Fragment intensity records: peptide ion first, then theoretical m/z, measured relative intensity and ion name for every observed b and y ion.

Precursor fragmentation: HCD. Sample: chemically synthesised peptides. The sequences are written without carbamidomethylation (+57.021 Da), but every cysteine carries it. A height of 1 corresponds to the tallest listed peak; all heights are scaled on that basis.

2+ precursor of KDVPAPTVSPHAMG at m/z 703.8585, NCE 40
207.0798,0.05 (y2)
244.1292,0.90 (b2)
278.1169,0.04 (y3)
343.1976,0.92 (b3)
355.1976,0.06 (b7 2+)
415.1758,0.65 (y4)
440.2504,0.03 (b4)
448.2478,0.21 (b9 2+)
448.7184,0.10 (y9 2+)
511.2875,0.22 (b5)
512.2286,1.00 (y5)
565.3036,0.15 (b11 2+)
599.2606,0.27 (y6)
698.3290,0.08 (y7)
709.3879,0.13 (b7)
799.3767,0.08 (y8)
808.4564,0.10 (b8)
895.4883,0.21 (b9)
896.4294,0.31 (y9)
967.4666,0.08 (y10)
992.5411,0.05 (b10)
1064.5193,0.16 (y11)
1278.6147,0.03 (y13)

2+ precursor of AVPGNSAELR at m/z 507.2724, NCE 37
171.1128,0.08 (b2)
175.1190,0.12 (y1)
288.2030,0.28 (y2)
417.2456,0.06 (y3)
422.2196,0.42 (y8 2+)
488.2827,0.12 (y4)
575.3148,0.21 (y5)
689.3577,0.34 (y6)
746.3792,1.00 (y7)
843.4319,0.52 (y8)

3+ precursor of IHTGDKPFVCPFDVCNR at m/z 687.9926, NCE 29
175.1190,0.02 (y1)
251.1503,0.65 (b2)
289.1619,0.02 (y2)
352.1979,0.10 (b3)
448.7349,0.02 (b8 2+)
449.1925,0.06 (y3)
454.2082,0.19 (y7 2+)
498.2691,0.05 (b9 2+)
524.2463,0.03 (b5)
534.2235,0.17 (y8 2+)
548.2609,0.21 (y4)
578.2844,0.09 (b10 2+)
626.8108,0.02 (b11 2+)
652.3413,0.03 (b6)
663.2879,0.16 (y5)
705.8183,0.06 (y11 2+)
769.8658,0.04 (y12 2+)
810.3563,0.11 (y6)
827.3793,0.01 (y13 2+)
855.8900,0.09 (y14 2+)
896.4625,0.02 (b8)
906.4138,0.52 (y15 2+)
907.4091,1.00 (y7)
974.9433,0.02 (y16 2+)
995.5309,0.05 (b9)
1067.4397,0.24 (y8)
1155.5615,0.03 (b10)
1166.5082,0.06 (y9)
1313.5765,0.02 (y10)
1410.6293,0.14 (y11)

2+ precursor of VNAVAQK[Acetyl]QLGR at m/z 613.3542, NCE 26
175.1190,0.03 (y1)
214.1186,0.30 (b2)
232.1404,0.14 (y2)
285.1557,0.58 (b3)
345.2245,0.08 (y3)
384.2242,0.13 (b4)
386.2272,0.02 (y6 2+)
421.7458,0.07 (y7 2+)
455.2613,0.04 (b5)
471.2800,0.06 (y8 2+)
473.2831,0.13 (y4)
506.7986,0.07 (y9 2+)
563.8200,0.04 (y10 2+)
643.3886,0.18 (y5)
753.4254,0.04 (b7)
771.4471,0.26 (y6)
842.4843,1.00 (y7)
941.5527,0.29 (y8)
994.5680,0.03 (b9)
1012.5898,0.26 (y9)
1126.6327,0.02 (y10)

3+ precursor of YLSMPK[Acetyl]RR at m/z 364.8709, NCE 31
175.1190,0.17 (y1)
277.1547,0.02 (b2)
299.6928,0.27 (y4 2+)
365.2130,0.13 (y5 2+)
408.7291,1.00 (y6 2+)
465.2711,0.64 (y7 2+)
598.3784,0.11 (y4)

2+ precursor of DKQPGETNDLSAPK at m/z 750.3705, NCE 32
147.1128,0.03 (y1)
244.1292,0.34 (b2)
244.1656,0.23 (y2)
315.2027,0.04 (y3)
372.1878,0.51 (b3)
402.2347,0.05 (y4)
515.3188,0.07 (y5)
564.7802,0.09 (y11 2+)
628.8095,0.01 (y12 2+)
630.3457,0.01 (y6)
692.8570,0.02 (y13 2+)
744.3887,0.04 (y7)
845.4363,0.08 (y8)
974.4789,0.02 (y9)
985.4221,0.01 (b9)
1031.5004,0.06 (y10)
1128.5531,1.00 (y11)
1256.6117,0.04 (y12)

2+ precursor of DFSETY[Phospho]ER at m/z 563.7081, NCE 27
175.1190,0.06 (y1)
263.1026,0.23 (b2)
304.1616,0.02 (y2)
350.1347,0.06 (b3)
432.6604,0.04 (y6 2+)
547.1912,0.13 (y3)
648.2389,0.42 (y4)
777.2815,0.12 (y5)
864.3135,1.00 (y6)

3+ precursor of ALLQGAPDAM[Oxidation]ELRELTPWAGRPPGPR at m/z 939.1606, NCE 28
175.1190,0.67 (y1)
185.1284,1.00 (b2)
298.2125,0.33 (b3)
523.2987,0.67 (y5)
545.7989,0.67 (y10 2+)
993.5377,0.33 (y9)
1025.5361,0.67 (y18 2+)
1090.5905,0.67 (y10)
1131.5760,1.00 (y20 2+)
1195.6179,0.67 (b22 2+)